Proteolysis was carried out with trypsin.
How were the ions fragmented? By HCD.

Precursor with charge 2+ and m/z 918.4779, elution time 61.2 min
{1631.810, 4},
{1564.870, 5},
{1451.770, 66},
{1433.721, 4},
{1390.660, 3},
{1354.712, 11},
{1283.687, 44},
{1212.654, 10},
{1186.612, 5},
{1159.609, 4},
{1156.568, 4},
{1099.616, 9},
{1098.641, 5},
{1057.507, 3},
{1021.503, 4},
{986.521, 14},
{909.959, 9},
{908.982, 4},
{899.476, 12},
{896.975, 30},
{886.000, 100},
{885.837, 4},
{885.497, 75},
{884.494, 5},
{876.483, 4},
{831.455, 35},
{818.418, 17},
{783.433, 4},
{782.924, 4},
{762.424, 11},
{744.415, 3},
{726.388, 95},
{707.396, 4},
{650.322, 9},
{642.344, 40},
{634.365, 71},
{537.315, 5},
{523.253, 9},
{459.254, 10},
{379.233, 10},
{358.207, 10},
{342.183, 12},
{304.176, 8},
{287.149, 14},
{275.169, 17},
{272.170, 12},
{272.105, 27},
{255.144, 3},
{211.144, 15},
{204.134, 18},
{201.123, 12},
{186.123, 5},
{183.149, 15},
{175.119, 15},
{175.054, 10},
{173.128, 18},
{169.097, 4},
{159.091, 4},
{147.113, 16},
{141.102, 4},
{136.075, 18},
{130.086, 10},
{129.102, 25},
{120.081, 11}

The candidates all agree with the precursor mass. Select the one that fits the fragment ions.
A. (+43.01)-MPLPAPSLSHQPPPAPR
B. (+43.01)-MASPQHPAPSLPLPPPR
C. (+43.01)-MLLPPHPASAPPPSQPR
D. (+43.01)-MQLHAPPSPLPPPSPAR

Candidate A, (+43.01)-MPLPAPSLSHQPPPAPR. Matched b and y fragment ions: 20 for A, 4 for B, 4 for C and 5 for D.

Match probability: 99%
Fragment annotation:
- y1, 175.119
- y2, 272.170
- y5, 537.315
- y6, 634.365
- y7, 762.424
- y8, 899.476
- y9, 986.521
- y10, 1099.616
- y11, 1186.612
- y12, 1283.687
- y12++, 642.344
- y13, 1354.712
- y14, 1451.770
- y14++, 726.388
- y15, 1564.870
- y15++, 782.924
- y16++, 831.455
- b1, 175.054
- b2, 272.105
- b6, 650.322
- y2-NH3, 255.144
- precursor-NH3++, 909.959
- internal-PA-CO, 141.102
- internal-PA, 169.097
- internal-SL-CO, 173.128
- internal-PL-CO, 183.149
- internal-SL, 201.123
- internal-PL, 211.144
- internal-PLPA, 379.233